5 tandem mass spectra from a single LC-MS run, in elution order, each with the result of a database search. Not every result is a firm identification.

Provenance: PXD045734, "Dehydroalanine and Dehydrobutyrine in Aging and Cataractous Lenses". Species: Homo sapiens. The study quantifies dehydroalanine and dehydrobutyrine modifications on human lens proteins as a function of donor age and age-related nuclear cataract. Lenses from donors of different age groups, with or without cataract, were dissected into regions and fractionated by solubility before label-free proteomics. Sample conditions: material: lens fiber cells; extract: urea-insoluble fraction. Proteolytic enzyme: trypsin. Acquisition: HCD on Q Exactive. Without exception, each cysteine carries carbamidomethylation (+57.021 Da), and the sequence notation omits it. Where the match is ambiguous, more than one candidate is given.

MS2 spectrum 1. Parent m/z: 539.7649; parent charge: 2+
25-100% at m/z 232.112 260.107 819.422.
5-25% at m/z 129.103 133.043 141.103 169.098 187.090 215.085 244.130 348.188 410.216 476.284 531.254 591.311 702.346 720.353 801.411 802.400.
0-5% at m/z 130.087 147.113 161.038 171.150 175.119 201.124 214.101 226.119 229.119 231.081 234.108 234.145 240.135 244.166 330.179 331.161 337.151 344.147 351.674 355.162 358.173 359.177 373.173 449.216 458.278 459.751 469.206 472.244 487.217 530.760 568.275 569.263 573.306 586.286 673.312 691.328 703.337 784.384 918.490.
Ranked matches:
1. CVVEDKNSK: very high
Precursor error: +2.6 ppm
Species: Homo sapiens
Precursor neutral mass: 1077.515 Da
Residues the ladder does not order: none
Peak identities: 232.112 -> a2, 819.422 -> y7, 260.107 -> b2, 720.353 -> y6, 129.103 -> y1-H2O, 476.284 -> y4, 591.311 -> y5, 348.188 -> y3, 133.043 -> a1, 702.346 -> y6-H2O, 531.254 -> precursor-NH3++, 802.400 -> y7-NH3, 244.130 -> internal DK, 410.216 -> y7++, 801.411 -> y7-H2O, 359.177 -> b3, 234.145 -> y2, 530.760 -> precursor-H2O++, 147.113 -> y1, 918.490 -> y8, 472.244 -> internal VEDK, 373.173 -> internal EDK, 130.087 -> y1-NH3, 344.147 -> internal VED, 459.751 -> y8++, 355.162 -> internal EDK-H2O, 330.179 -> y3-H2O, 331.161 -> y3-NH3, 358.173 -> internal DKN, 229.119 -> internal VE, 487.217 -> internal EDKN, 201.124 -> internal VE-CO, 573.306 -> y5-H2O, 351.674 -> y6-H2O++

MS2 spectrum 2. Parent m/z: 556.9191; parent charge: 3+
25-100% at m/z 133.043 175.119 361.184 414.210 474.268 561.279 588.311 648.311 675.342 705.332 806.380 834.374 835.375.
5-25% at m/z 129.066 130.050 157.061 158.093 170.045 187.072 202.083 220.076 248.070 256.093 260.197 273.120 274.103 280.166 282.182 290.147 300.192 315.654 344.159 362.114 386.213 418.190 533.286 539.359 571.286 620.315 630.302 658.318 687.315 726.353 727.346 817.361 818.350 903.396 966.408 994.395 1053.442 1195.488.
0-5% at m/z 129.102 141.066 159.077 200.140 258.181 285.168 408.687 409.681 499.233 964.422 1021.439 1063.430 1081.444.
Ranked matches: unknown
Precursor neutral mass: 1667.735 Da

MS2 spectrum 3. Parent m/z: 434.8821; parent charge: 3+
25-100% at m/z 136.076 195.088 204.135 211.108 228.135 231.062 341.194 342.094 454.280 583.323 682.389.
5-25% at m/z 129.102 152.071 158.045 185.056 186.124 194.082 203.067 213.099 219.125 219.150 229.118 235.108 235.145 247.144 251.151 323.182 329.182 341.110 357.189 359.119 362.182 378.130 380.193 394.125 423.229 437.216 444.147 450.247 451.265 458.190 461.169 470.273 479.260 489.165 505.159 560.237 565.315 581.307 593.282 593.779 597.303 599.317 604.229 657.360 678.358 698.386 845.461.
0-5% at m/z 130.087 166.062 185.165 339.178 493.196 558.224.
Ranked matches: unassigned
Precursor neutral mass: 1301.624 Da

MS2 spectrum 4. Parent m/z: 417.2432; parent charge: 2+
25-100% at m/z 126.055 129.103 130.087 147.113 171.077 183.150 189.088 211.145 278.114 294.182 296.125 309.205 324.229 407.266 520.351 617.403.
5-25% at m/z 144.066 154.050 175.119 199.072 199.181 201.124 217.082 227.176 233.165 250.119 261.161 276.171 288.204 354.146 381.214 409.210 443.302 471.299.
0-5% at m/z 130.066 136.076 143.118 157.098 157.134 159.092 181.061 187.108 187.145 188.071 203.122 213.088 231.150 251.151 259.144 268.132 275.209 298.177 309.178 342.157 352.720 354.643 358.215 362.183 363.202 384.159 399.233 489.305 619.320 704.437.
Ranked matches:
1. ESPLLFK: high
Precursor error: +2.9 ppm
Species: Homo sapiens
Precursor neutral mass: 832.472 Da
Residues the ladder does not order: none
Peak identities: 294.182 -> y2, 309.205 -> y5++, 407.266 -> y3, 617.403 -> y5, 211.145 -> internal PL, 147.113 -> y1, 520.351 -> y4, 296.125 -> b3-H2O, 183.150 -> internal PL-CO, 129.103 -> y1-H2O, 324.229 -> internal PLL, 130.087 -> y1-NH3, 189.088 -> a2, 199.072 -> b2-H2O, 233.165 -> internal LF-CO, 276.171 -> y2-H2O, 409.210 -> b4-H2O, 227.176 -> internal LL, 217.082 -> b2, 471.299 -> internal PLLF, 261.161 -> internal LF, 199.181 -> internal LL-CO, 704.437 -> y6, 298.177 -> internal SPL, 352.720 -> y6++

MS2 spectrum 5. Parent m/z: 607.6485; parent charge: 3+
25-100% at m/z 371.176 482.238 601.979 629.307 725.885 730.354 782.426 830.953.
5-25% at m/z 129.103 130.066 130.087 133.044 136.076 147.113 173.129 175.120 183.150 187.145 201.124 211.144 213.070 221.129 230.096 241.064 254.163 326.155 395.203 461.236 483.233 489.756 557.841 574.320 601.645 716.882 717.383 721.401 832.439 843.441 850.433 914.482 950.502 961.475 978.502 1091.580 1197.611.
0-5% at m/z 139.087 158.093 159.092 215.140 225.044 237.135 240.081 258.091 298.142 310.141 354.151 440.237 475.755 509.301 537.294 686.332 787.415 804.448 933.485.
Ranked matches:
1. CPLPRPWALTFSYGR: very high
Precursor error: +2.5 ppm
Species: Homo sapiens
Precursor neutral mass: 1819.924 Da
Residues the ladder does not order: P4-R5, P6-W7, Y13-G14
Peak identities: 725.885 -> y12++, 830.953 -> y14++, 730.354 -> y6, 782.426 -> y13++, 629.307 -> y5, 371.176 -> b3, 482.238 -> y4, 601.979 -> precursor-NH3+++, 601.645 -> precursor-H2O+++, 136.076 -> imm Y, 175.120 -> y1, 133.044 -> a1, 1197.611 -> y10, 183.150 -> internal PL-CO, 978.502 -> b8, 254.163 -> internal PR, 843.441 -> y7, 395.203 -> y3, 489.756 -> b8++, 717.383 -> y12-H2O++ iso1, 950.502 -> a8, 211.144 -> internal PL, 961.475 -> b8-NH3, 230.096 -> a2, 914.482 -> y8, 187.145 -> internal LT-CO, 716.882 -> y12-H2O++, 1091.580 -> b9, 258.091 -> b2, 537.294 -> b9-H2O++, 215.140 -> internal LT, 159.092 -> imm W, 158.093 -> y1-NH3, 240.081 -> b2-H2O